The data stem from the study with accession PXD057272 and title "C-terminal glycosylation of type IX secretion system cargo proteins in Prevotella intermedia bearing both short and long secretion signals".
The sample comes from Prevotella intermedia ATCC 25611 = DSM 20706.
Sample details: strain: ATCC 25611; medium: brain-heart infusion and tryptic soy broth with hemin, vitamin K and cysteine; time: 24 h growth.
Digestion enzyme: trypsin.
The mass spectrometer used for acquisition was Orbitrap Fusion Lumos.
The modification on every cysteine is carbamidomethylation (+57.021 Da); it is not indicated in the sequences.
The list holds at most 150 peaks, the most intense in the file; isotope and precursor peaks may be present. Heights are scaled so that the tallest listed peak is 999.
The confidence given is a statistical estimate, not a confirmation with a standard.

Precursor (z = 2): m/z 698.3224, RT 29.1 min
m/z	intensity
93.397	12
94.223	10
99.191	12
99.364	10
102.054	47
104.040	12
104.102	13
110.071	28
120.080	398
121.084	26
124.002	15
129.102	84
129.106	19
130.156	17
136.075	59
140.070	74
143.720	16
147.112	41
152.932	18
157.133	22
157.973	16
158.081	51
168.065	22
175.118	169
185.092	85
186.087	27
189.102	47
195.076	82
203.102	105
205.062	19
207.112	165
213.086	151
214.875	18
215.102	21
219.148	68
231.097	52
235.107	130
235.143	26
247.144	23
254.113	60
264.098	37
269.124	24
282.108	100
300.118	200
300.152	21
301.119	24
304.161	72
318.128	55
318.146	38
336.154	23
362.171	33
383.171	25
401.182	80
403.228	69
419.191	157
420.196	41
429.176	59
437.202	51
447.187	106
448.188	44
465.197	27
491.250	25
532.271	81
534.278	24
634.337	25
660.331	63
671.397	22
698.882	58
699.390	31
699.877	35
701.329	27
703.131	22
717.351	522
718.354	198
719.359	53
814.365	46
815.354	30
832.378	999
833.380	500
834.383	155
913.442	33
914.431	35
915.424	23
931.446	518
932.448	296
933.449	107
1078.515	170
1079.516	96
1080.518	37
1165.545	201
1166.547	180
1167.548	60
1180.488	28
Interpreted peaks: y1 = 175.118, y2 = 304.161, y3 = 403.228, y4 = 532.271, y5 = 660.331, y6 = 717.351, y7 = 832.378, y8 = 931.446, y9 = 1078.515, y10 = 1165.545, b2 = 231.097, b3 = 318.128, b4 = 465.197, y7-H2O = 814.365, y7-NH3 = 815.354, y8-H2O = 913.442, b2-H2O = 213.086, b3-H2O = 300.118, b4-H2O = 447.187, a1 = 102.054, a2 = 203.102, a4 = 437.202, GQ internal = 186.087, SF-CO internal = 207.112, VD internal = 215.102, FV-CO internal = 219.148, SF internal = 235.107, FV internal = 247.144, TSF-H2O internal = 318.146, TSF internal = 336.154, FVD internal = 362.171, FVDG internal = 419.191, F immonium = 120.080, F immonium iso1 = 121.084, b3-H2O iso1 = 301.119, FVDG internal iso1 = 420.196, b4-H2O iso1 = 448.188, y6 iso1 = 718.354, y6 iso2 = 719.359, y7 iso1 = 833.380, y7 iso2 = 834.383, y8 iso1 = 932.448, y8 iso2 = 933.449, y9 iso1 = 1079.516, y9 iso2 = 1080.518, y10 iso1 = 1166.547, y10 iso2 = 1167.548
Top candidate: ETSFVDGQEVER (99%)
Chemical formula: C58H90N16O24 | Precursor error: -0.8 ppm | Share of listed intensity explained: 81% | Backbone bonds with an ion: 10 of 11 | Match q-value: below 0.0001 | Measured neutral mass: 1394.630 Da | Stretches of unproven order: E1-T2